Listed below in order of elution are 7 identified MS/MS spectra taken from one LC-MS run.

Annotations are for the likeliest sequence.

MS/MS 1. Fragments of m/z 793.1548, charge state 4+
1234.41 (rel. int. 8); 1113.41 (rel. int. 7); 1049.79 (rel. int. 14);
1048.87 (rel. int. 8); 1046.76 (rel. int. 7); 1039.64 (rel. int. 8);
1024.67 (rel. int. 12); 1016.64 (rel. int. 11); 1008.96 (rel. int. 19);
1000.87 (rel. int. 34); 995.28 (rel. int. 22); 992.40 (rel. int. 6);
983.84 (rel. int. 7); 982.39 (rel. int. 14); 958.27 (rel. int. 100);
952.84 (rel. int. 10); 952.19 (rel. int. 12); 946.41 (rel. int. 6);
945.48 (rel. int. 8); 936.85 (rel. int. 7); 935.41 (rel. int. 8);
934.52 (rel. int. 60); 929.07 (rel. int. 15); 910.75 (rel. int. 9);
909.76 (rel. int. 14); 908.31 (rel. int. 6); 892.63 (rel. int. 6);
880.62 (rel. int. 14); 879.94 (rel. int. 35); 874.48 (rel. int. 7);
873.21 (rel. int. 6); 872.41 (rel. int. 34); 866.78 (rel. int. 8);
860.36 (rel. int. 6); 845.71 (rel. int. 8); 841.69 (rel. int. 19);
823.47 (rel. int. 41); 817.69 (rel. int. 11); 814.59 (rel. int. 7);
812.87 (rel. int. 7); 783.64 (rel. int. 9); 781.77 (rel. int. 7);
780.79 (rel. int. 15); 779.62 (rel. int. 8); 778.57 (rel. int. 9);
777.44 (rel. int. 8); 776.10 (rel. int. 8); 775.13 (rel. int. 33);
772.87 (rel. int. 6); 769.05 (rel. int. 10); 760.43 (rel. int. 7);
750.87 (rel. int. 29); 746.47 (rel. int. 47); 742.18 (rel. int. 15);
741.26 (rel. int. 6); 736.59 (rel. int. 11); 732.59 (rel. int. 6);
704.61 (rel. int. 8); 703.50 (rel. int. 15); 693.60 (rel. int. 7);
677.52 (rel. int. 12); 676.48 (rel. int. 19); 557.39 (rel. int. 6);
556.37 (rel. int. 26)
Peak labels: 556.37 -> y_5; 703.50 -> y_6 +F; 945.48 -> y_8 +NQ; 845.71 -> y_14++; 775.13 -> y_19+++; 841.69 -> y_21+++ +SI; 879.94 -> y_22+++ +D; 934.52 -> y_23+++ +Y; 1000.87 -> y_25+++ +QA; 676.48 -> b_12++; 992.40 -> b_17++; 1048.87 -> b_18++ +I; 823.47 -> b_21+++ +QNQ; 557.39 -> y_5 iso1; 704.61 -> y_6 iso1; 946.41 -> y_8 iso1
Interpretation: VAQAYDSIKNNM(ox)EFDKIIQNQFPAQIK, probability 99%
Formula: C141H221N37O44S | Calculated mass: 3168.5914 Da | Matched intensity: 34% | Measured neutral mass: 3168.590 Da

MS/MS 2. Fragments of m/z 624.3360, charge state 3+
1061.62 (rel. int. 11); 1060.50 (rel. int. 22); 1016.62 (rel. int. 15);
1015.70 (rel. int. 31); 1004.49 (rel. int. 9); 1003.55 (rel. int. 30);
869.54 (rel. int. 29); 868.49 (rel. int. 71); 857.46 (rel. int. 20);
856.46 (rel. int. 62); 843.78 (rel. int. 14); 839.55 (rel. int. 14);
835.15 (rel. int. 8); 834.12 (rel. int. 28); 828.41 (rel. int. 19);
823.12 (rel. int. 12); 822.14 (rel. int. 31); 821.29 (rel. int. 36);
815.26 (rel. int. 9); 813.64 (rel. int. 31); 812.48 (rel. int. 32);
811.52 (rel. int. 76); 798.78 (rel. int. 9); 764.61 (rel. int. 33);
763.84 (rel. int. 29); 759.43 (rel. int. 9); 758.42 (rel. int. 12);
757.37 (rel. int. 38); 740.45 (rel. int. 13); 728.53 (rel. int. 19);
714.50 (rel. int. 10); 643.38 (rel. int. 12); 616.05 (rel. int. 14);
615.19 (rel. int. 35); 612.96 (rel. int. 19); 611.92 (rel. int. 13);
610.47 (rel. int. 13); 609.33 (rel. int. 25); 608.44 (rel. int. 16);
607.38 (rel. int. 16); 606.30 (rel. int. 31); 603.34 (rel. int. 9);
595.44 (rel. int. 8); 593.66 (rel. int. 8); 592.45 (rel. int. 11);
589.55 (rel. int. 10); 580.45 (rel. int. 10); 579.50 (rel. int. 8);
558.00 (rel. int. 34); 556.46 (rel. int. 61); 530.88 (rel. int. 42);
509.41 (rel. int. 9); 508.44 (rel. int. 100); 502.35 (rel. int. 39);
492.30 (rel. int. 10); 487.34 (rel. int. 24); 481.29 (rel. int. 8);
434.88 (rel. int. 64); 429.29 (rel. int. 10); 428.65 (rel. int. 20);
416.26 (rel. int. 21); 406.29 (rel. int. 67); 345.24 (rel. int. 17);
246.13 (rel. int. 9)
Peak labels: 246.13 -> y_2 +AR; 345.24 -> y_3 +V; 416.26 -> y_4 +A; 487.34 -> y_5 +A; 714.50 -> y_7 +VQ; 811.52 -> y_8 +P; 406.29 -> y_8++; 868.49 -> y_9 +G; 434.88 -> y_9++; 1015.70 -> y_10 +F; 508.44 -> y_10++; 558.00 -> y_11++ +V; 843.78 -> y_16++; 757.37 -> b_7; 856.46 -> b_8 +V; 1003.55 -> b_9 +F; 502.35 -> b_9++; 1060.50 -> b_10 +G; 530.88 -> b_10++; 579.50 -> b_11++ +P; 728.53 -> b_14++ +VQA; 763.84 -> b_15++ +A; 609.33 -> b_6-NH3; 610.47 -> b_6-NH3 iso1; 758.42 -> b_7 iso1; 812.48 -> y_8 iso1; 857.46 -> b_8 iso1; 869.54 -> y_9 iso1; 1004.49 -> b_9 iso1; 1016.62 -> y_10 iso1; 1061.62 -> b_10 iso1
Interpretation: NAQQAIMVFGPVQAAVAR, probability 99%
Formula: C82H135N25O23S | Calculated mass: 1869.9883 Da | Matched intensity: 63% | Measured neutral mass: 1869.986 Da

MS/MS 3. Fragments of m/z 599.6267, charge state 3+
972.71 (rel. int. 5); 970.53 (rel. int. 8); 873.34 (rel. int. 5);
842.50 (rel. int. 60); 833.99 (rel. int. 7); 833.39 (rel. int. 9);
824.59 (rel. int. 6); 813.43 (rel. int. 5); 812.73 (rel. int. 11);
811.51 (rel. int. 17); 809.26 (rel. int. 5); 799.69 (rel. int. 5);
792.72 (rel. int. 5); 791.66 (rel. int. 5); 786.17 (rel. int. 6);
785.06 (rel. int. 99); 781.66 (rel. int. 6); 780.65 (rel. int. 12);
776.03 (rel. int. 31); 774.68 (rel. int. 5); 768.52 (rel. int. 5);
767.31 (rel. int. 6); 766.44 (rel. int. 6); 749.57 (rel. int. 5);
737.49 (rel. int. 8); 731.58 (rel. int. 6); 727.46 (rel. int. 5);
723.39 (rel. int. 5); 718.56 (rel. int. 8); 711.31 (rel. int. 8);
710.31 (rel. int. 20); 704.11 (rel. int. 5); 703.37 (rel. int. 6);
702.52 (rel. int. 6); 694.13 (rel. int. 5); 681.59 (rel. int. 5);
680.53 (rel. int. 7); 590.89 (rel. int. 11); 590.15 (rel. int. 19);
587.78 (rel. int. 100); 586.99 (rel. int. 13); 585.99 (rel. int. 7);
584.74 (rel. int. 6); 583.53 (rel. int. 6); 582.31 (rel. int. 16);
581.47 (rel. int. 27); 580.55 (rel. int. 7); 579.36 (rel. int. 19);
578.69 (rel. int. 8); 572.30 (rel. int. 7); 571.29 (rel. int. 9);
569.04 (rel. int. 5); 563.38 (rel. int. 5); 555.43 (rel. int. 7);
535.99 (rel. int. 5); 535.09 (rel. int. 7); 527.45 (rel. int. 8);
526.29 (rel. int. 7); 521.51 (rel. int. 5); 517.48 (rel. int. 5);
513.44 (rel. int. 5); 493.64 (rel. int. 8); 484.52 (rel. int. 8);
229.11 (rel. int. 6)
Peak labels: 579.36 -> y_4; 710.31 -> y_5 +M; 811.51 -> y_6 +T; 785.06 -> y_13++; 842.50 -> y_14++ +D; 229.11 -> b_2 +ID; 833.39 -> y_14-H2O++; 776.03 -> y_13-H2O++ or b_13++; 580.55 -> y_4 iso1; 711.31 -> y_5 iso1
Interpretation: IDYAHVDATTMWFVK, probability 99%
Formula: C84H121N19O23S | Calculated mass: 1795.8603 Da | Matched intensity: 36% | Measured neutral mass: 1795.858 Da

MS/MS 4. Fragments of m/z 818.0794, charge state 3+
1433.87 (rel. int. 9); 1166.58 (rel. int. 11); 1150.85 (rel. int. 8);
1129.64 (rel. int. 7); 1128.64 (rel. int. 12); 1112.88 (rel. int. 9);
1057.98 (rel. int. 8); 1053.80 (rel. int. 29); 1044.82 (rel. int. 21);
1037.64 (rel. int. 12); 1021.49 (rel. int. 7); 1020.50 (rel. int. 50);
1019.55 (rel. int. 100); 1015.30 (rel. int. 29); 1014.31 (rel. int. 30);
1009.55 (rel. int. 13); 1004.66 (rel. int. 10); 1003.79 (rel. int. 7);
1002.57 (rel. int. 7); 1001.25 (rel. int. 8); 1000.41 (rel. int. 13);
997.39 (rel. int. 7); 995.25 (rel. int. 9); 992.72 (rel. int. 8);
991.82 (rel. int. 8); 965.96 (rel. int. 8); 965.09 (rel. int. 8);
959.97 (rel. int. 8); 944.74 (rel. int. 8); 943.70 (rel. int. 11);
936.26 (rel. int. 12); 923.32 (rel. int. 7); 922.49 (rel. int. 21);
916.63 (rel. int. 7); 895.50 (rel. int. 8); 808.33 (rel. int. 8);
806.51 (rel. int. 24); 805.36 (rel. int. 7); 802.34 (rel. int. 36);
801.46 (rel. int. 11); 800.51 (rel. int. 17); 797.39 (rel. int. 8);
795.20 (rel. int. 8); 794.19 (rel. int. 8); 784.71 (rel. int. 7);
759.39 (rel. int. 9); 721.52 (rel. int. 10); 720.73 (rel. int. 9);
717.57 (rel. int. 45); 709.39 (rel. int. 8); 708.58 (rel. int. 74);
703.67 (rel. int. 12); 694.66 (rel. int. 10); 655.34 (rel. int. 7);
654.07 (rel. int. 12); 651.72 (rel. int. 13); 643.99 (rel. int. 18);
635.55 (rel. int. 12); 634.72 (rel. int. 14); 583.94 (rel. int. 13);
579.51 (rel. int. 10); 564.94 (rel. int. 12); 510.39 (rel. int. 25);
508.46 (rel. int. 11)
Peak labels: 759.39 -> y_7; 922.49 -> y_8 +Y; 1019.55 -> y_9 +P; 510.39 -> y_9++; 1166.58 -> y_10 +F; 583.94 -> y_10++; 916.63 -> b_8; 508.46 -> b_9++ +V; 1128.64 -> b_10 +I; 564.94 -> b_10++; 643.99 -> b_12++ +GT; 1433.87 -> b_13 +F; 717.57 -> b_13++; 1053.80 -> b_19++; 1002.57 -> y_9-NH3; 708.58 -> b_13-H2O++; 895.50 -> b_16-H2O++; 995.25 -> b_18-H2O++; 923.32 -> y_8 iso1; 1020.50 -> y_9 iso1; 1129.64 -> b_10 iso1
Interpretation: IRPGDYVDVIGTFPYNAQVDGR, probability 99%
Formula: C110H166N30O34 | Calculated mass: 2451.2183 Da | Matched intensity: 49% | Measured neutral mass: 2451.216 Da

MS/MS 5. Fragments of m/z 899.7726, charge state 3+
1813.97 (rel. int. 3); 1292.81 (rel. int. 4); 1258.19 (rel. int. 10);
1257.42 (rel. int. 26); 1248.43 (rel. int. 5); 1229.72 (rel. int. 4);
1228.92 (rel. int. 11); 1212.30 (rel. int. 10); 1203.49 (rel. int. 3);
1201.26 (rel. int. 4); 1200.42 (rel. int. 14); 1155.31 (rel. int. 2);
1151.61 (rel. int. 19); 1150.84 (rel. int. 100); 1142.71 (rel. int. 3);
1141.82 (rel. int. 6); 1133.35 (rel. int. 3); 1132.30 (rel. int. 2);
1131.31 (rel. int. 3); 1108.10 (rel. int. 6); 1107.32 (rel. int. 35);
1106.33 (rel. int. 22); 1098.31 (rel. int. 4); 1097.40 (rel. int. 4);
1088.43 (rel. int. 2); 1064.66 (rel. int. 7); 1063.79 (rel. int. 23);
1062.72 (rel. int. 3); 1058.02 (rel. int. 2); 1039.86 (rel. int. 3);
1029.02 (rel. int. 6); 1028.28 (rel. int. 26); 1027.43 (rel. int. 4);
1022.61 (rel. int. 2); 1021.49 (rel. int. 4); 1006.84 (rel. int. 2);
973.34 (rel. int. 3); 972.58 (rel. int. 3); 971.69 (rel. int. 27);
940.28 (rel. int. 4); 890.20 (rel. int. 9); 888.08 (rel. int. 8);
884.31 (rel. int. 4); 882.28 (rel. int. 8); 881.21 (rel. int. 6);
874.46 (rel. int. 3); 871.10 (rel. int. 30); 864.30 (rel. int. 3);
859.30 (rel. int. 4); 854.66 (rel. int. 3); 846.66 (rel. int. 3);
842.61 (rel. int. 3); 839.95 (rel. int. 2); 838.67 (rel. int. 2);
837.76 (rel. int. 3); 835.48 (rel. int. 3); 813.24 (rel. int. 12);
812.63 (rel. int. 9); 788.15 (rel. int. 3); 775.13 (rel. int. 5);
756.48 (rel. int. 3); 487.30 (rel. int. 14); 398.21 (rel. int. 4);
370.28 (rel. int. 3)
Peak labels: 487.30 -> y_5; 775.13 -> y_14++; 890.20 -> y_16++ +TE; 971.69 -> y_17++ +Y; 1028.28 -> y_18++ +L; 1063.79 -> y_19++ +A; 1107.32 -> y_20++ +S; 1150.84 -> y_21++ +S; 1200.42 -> y_22++ +V; 1228.92 -> y_23++ +G; 1257.42 -> y_24++ +G; 398.21 -> b_5; 756.48 -> b_9; 1106.33 -> b_21++; 1212.30 -> b_23++ +PD
Interpretation: SPGGVSSALYTESINEFLSRDPDAGK, probability 90%
Formula: C116H181N31O43 | Calculated mass: 2696.2930 Da | Matched intensity: 57% | Measured neutral mass: 2696.296 Da

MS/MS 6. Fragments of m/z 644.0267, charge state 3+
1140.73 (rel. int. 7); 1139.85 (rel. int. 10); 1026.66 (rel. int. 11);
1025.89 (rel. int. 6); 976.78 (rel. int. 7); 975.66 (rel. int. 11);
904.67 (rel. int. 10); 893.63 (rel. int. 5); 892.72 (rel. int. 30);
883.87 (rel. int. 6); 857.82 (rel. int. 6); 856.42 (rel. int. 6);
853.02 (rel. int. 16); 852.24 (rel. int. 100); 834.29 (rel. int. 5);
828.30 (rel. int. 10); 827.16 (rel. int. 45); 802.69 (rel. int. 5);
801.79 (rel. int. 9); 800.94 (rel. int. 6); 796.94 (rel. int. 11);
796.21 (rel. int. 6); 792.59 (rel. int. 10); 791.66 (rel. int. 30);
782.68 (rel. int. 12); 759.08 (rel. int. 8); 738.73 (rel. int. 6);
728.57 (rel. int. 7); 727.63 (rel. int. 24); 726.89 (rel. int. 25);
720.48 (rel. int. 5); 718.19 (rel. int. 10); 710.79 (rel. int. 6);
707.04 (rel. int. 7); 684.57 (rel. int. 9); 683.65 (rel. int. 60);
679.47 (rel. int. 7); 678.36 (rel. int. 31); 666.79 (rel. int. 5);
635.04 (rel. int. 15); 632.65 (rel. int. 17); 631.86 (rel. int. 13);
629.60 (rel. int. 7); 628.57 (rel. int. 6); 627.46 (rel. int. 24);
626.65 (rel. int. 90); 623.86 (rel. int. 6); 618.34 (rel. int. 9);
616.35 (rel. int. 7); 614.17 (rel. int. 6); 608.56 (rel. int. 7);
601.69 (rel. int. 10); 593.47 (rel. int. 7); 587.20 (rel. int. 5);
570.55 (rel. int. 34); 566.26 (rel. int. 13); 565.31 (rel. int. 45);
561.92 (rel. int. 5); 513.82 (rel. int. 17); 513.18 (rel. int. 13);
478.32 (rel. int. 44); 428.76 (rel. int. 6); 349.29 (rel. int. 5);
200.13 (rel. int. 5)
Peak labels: 349.29 -> y_3 +AMK; 478.32 -> y_4 +E; 565.31 -> y_5 +S; 678.36 -> y_6 +L; 904.67 -> y_8 +LI; 975.66 -> y_9 +A; 801.79 -> y_15++; 852.24 -> y_16++ +T; 856.42 -> b_8; 1026.66 -> b_10 +VA; 513.82 -> b_10++; 1139.85 -> b_11 +L; 570.55 -> b_11++; 626.65 -> b_12++ +I; 683.65 -> b_13++ +L; 726.89 -> b_14++ +S; 791.66 -> b_15++ +E; 827.16 -> b_16++ +A; 892.72 -> b_17++ +M; 718.19 -> b_14-H2O++; 782.68 -> b_15-H2O++; 200.13 -> a_2; 566.26 -> y_5 iso1; 679.47 -> y_6 iso1; 976.78 -> y_9 iso1; 1140.73 -> b_11 iso1
Interpretation: NITSAQQLVALILSEAMK, probability 99%
Formula: C84H148N22O27S | Calculated mass: 1929.0605 Da | Matched intensity: 67% | Measured neutral mass: 1929.058 Da

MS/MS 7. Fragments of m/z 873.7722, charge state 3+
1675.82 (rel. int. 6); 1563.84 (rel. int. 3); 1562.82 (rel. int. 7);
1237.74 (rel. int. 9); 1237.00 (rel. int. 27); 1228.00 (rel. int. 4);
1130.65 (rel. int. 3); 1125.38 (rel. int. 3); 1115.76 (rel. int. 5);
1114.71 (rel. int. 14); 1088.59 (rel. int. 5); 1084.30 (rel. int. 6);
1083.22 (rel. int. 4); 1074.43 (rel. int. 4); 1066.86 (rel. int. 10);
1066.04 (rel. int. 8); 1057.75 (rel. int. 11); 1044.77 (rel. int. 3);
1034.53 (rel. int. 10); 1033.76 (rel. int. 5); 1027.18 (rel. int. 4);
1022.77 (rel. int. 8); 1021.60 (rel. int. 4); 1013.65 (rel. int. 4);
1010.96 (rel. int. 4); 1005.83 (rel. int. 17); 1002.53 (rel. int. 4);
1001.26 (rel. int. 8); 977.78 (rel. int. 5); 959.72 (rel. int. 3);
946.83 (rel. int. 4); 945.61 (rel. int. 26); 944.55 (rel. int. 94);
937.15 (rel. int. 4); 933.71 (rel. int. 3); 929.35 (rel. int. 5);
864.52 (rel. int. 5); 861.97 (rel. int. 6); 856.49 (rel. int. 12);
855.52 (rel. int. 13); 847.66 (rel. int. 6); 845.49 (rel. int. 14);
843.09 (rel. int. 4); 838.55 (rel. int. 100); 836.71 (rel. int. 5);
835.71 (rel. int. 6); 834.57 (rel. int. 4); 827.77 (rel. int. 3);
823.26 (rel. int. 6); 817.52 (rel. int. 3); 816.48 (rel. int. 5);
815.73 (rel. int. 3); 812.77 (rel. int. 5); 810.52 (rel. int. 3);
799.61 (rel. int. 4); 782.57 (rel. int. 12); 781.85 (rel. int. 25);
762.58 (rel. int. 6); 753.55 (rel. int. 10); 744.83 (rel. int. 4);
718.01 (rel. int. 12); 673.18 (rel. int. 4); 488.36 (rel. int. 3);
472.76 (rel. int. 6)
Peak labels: 847.66 -> y_7; 944.55 -> y_8 +P; 1057.75 -> y_9 +L; 1114.71 -> y_10 +G; 1021.60 -> b_8; 718.01 -> b_13++; 753.55 -> b_14++ +A; 1562.82 -> b_15 +G; 781.85 -> b_15++; 1675.82 -> b_16 +L; 838.55 -> b_16++; 1237.00 -> b_23++; 945.61 -> y_8 iso1; 1115.76 -> y_10 iso1; 1563.84 -> b_15 iso1
Interpretation: YGDVFFEYVATAAAGLPPFEDIVK, probability 90%
Formula: C126H179N25O36 | Calculated mass: 2618.2945 Da | Matched intensity: 55% | Measured neutral mass: 2618.295 Da

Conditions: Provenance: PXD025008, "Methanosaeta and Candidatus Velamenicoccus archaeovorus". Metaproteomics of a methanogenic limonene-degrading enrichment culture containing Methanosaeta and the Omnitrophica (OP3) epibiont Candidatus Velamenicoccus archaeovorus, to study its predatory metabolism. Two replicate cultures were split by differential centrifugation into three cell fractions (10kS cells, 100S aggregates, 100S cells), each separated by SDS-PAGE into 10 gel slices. The sample: run type: fraction series; organism: Methanosaeta and Candidatus Velamenicoccus archaeovorus (enrichment culture); material: cells; medium: methanogenic medium with limonene as carbon source; fraction: gel slice 10. The digestion used trypsin. The measurements used LTQ Orbitrap Velos as the mass spectrometer and CID for fragmentation. MS2 resolution: low (0.5 m/z tolerance).